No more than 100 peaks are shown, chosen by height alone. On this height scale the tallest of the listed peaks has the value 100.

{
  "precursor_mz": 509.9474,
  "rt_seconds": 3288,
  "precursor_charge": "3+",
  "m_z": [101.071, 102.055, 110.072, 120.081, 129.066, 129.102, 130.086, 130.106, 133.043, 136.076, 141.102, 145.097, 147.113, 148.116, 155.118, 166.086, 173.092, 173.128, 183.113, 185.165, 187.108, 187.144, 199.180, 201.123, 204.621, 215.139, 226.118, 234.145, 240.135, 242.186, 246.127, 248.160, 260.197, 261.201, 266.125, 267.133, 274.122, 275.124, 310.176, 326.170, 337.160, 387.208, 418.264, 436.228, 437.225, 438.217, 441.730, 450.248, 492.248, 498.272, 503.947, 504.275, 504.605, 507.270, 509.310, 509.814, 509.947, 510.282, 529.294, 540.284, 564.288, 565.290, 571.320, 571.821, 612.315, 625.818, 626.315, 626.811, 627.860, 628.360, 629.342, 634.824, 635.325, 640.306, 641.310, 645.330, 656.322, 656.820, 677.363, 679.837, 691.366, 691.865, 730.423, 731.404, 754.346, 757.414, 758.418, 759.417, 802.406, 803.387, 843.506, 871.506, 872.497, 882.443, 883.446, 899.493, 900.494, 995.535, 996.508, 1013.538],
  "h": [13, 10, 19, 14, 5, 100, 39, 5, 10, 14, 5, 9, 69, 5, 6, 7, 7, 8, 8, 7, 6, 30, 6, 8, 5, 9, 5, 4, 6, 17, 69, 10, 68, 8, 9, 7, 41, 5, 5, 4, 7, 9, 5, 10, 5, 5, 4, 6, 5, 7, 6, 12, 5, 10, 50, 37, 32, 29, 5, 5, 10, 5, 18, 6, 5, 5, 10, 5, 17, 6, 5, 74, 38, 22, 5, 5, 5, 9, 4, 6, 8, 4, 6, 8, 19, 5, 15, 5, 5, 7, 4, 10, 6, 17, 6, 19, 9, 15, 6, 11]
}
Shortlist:
1. C[Carbamidomethyl]LIKNPAERADLK: 0.99
Formula: C65H114N20O20S | Bond coverage: 7 of 12 | Observed mass: 1526.820 Da | Residues the ladder does not order: C1-L2, P6-A7, E8-D11
Peak assignments: immonium E = 102.055 | y1-18 = 129.102 | y1-17 = 130.086 | y1-18 isotope = 130.106 | a1 = 133.043 | y1 = 147.113 | y1 isotope = 148.116 | y2-18 = 242.186 | a2 = 246.127 | y2 = 260.197 | y2 isotope = 261.201 | b2 = 274.122 | b2 isotope = 275.124 | b3 = 387.208 | y8^2 = 450.248 | b4-17 = 498.272 | prec-18^3 = 503.947 | prec-17^3 = 504.275 | prec-17^3 isotope = 504.605 | y9^2 = 507.270 | prec^3 = 509.947 | prec^3 isotope = 510.282 | y10^2 = 571.320 | y10^2 isotope = 571.821 | b5-17 = 612.315 | b11-18^2 = 625.818 | b11-17^2 = 626.315 | b11-17^2 isotope = 626.811 | y11^2 = 627.860 | y11^2 isotope = 628.360 | b5 = 629.342 | b11^2 = 634.824 | b11^2 isotope = 635.325 | internal-PAERAD = 640.306 | internal-PAERAD isotope = 641.310 | b12^2 = 691.366 | b12^2 isotope = 691.865 | y6 = 731.404 | y8 = 899.493 | y8 isotope = 900.494 | y9-18 = 995.535 | y9-17 = 996.508 | y9 = 1013.538

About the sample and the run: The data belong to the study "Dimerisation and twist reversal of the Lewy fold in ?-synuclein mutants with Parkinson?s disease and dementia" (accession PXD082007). Biological source: Homo sapiens. Sample conditions: material: brain; extract: sarkosyl-insoluble fraction; method: label-free LC-MS/MS, Q Exactive Plus. The sample was digested using trypsin. The fragmentation method was HCD.